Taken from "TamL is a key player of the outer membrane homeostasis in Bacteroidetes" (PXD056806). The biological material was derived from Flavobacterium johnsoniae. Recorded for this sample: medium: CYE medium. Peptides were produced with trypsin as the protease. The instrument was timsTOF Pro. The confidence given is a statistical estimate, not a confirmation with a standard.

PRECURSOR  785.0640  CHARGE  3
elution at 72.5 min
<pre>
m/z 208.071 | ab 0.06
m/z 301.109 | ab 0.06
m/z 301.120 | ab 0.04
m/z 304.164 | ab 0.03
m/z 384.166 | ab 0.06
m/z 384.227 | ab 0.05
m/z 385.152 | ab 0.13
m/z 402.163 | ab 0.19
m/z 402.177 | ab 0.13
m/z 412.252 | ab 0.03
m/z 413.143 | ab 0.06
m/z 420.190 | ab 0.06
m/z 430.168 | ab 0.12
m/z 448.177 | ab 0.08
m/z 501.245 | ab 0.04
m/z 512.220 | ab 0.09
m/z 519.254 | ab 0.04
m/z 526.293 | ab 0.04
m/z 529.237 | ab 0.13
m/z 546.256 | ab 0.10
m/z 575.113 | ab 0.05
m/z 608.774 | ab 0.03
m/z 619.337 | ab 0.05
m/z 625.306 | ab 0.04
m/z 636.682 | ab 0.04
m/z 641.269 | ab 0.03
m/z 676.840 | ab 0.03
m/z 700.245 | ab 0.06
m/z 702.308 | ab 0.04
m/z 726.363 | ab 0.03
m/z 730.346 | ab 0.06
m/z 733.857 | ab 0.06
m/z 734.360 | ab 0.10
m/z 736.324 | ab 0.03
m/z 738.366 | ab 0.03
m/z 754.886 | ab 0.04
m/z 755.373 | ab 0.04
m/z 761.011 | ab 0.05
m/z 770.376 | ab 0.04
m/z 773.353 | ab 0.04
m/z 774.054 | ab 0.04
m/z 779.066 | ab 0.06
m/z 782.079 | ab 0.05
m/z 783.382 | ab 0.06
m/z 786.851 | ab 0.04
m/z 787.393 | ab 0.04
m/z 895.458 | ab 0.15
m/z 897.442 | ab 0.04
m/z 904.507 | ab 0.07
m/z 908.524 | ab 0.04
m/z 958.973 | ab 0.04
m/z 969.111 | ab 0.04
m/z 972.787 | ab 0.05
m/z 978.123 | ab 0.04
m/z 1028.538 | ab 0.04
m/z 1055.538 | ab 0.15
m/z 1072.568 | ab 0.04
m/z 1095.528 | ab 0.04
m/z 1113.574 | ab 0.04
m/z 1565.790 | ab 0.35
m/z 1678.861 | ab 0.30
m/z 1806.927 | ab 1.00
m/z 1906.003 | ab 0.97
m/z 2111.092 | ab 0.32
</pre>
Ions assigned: 904.507: y8; 526.293: y9^2+; 619.337: y11^2+; 676.840: y12^2+; 733.857: y13^2+; 1565.790: y14; 783.382: y14^2+; 1678.861: y15; 1806.927: y16; 1906.003: y17; 1055.538: y19^2+; 301.109: b3; 448.177: b4; 895.458: y16-17^2+; 430.168: b4-18; 529.237: b5-18; 770.376: b7-18; 1095.528: b20-17^2+; 420.190: a4; 779.066: p-18^3+; 304.164: int GFV; 734.360: y13^2+ isotope
ID: ENGFVQIVNDADFTDKNIVSK
Probability: 0.99
Calculated monoisotopic mass: 2352.1598 Da | Bonds covered: 11 of 20 | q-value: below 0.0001 | Source protein: Membrane fusion protein, cobalt-zinc-cadmium efflux system (SAMN05444388_1254, A0A1M6Y228) | Order taken from the database: E1-N2, A11-D12, T14-K21